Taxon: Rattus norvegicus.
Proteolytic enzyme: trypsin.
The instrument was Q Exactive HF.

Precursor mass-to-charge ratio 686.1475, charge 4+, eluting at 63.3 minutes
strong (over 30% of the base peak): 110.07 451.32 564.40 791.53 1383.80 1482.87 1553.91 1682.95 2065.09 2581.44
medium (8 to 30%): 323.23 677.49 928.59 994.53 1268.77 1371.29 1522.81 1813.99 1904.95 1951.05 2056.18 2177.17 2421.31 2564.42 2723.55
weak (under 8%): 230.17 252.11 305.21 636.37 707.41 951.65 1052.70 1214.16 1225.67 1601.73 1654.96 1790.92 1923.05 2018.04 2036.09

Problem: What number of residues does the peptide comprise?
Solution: It contains 16 residues.

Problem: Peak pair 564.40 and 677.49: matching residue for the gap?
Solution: The match is leucine or isoleucine (L/I): gap 113.09, residue mass 113.08.

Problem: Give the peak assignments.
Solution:
y1+ +K[TMTpro] 451.32
y2+ +L 564.40
y3+ +I 677.49
y4+ +N 791.53
y5+ +H 928.59
y13+ 1790.92
b3+ +[TMTpro]-K[TMTpro]TI 951.65
b4+ +T 1052.70
b6+ +SE 1268.77
b7+ +D 1383.80
b8+ +V 1482.87
b9+ +A 1553.91
b10+ +E 1682.95
b11+ +M 1813.99
b12+ +H 1951.05
b13+ +N 2065.09
a10+ 1654.96
a12+ 1923.05
precursor++ 1371.29
int(HN) 252.11
imm H 110.07
whole tag 305.21

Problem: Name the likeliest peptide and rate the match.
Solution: [TMTpro]-K[TMTpro]TITSEDVAEMHNILK[TMTpro] (confidence 99%)

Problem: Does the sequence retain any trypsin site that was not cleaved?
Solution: After K1; 1 in total.

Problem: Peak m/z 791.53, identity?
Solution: The peak at m/z 791.53 belongs to y4+, i.e. the last 4 residues (NILK), charge 1+.

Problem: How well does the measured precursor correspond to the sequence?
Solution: Theoretical m/z = 686.1476, thus error = -0.2 ppm.

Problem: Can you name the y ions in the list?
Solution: y1, y2, y3, y4, y5 and y13.